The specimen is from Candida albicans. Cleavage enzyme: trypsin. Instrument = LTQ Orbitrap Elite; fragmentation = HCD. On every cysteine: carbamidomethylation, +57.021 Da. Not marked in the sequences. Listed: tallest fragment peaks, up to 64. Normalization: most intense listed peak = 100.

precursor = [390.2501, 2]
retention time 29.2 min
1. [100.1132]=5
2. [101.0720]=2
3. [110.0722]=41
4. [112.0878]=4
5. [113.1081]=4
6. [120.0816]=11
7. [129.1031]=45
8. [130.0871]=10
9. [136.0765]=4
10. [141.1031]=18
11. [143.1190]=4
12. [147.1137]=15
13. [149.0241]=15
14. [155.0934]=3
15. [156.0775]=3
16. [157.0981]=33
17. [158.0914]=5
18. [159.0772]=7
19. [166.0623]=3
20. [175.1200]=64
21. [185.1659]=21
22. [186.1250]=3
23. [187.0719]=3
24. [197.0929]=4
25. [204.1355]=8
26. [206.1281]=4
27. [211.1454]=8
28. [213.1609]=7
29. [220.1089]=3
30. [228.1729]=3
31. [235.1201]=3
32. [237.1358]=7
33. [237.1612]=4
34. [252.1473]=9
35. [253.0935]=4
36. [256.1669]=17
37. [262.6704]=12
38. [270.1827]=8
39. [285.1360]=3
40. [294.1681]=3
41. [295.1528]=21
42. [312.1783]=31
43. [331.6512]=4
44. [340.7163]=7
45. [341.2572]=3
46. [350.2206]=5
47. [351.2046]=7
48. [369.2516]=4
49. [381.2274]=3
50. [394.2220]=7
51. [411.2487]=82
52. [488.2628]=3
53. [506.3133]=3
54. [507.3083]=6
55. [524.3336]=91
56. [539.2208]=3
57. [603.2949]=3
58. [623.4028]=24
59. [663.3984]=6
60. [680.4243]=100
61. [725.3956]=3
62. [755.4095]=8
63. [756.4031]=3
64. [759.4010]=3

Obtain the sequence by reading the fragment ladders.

At charge 2+, a precursor m/z of 390.2501 gives a neutral mass of 778.486 Da.

Start at 19.018 (water plus a proton) and follow the y series from the C-terminus:
y1 175.1200: +156.1022 = R
y2 312.1783: +137.0583 = H
y3 411.2487: +99.0704 = V
y4 524.3336: +113.0849 = L/I
y5 623.4028: +99.0692 = V
y6 680.4243: +57.0215 = G
Between the last y ion and the whole peptide (MH+): 99.07 = V

Reading the b ions from the N-terminus, with a proton (1.007) as the start:
b? 157.0981: +156.0908 = a gap consistent with R, or G + V
b? 256.1669: +99.0688 = V
b? 369.2516: +113.0847 = L/I
Interval from the last b ion to the full peptide (MH+ less H2O): 392.23 = a stretch of undetermined residues

The match is VGVIVHR (calculated mass 778.481 Da). The mass differences alone cannot distinguish L from I.

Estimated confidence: secure, 99%
Fragment assignments: y1 = 175.1200, y2 = 312.1783, y3 = 411.2487, y4 = 524.3336, y4(2+) = 262.6704, y5 = 623.4028, y6 = 680.4243, y6(2+) = 340.7163, b2 = 157.0981, b3 = 256.1669, b4 = 369.2516, y1-NH3 = 158.0914, y2-H2O = 294.1681, y2-NH3 = 295.1528, y3-NH3 = 394.2220, y4-NH3 = 507.3083, y6-NH3 = 663.3984, a2 = 129.1031, a3 = 228.1729, a4 = 341.2572, int(VI-CO) = 185.1659, int(VI) = 213.1609, int(VH) = 237.1358, int(GVI) = 270.1827, int(IVH) = 350.2206, H immonium = 110.0722, R-NH3 immonium = 112.0878